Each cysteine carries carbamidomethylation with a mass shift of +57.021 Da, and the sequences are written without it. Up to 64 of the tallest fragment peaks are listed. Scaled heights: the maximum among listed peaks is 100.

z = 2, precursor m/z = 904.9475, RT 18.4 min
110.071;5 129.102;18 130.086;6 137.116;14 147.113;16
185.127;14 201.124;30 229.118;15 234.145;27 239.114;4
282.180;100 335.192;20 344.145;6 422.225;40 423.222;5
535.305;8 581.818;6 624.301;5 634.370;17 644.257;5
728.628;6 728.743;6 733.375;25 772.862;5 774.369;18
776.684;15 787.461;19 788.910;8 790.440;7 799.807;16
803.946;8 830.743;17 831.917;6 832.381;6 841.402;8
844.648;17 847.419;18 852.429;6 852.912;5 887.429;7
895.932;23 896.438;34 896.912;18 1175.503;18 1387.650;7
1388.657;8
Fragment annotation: 147.113 y1 +K, 234.145 y2 +S, 335.192 y3 +T, 422.225 y4 +S, 535.305 y5 +L, 634.370 y6 +V, 581.818 y10^2, 733.375 y13^2 +TSD, 847.419 y15^2 +LD, 229.118 b2 +DL, 344.145 b3 +D, 1175.503 b10, 1387.650 b12 +VL, 129.102 y1-18, 130.086 y1-17, 201.124 a2, 895.932 prec-18^2, 896.438 prec-17^2, 1388.657 b12+i
Sequence: DLDTSDRKEDVLSTSK (0.99)
Modified residues: none | Theoretical neutral mass: 1807.8800 Da | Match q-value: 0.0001 | Residues whose order the peaks leave open: T4-D6, R7-D10

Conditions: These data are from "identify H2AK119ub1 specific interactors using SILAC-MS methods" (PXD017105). Species of origin: Homo sapiens. Recorded for this sample: strain: HEK293T; material: nuclear extract pull-down; extract: mononucleosome pull-down, in-gel digest; bait: H2AK119ub1 mononucleosome and unmodified H2A mononucleosome mixed. Digestion of the proteins employed trypsin. Fragmentation was carried out by HCD, with Q Exactive as the instrument.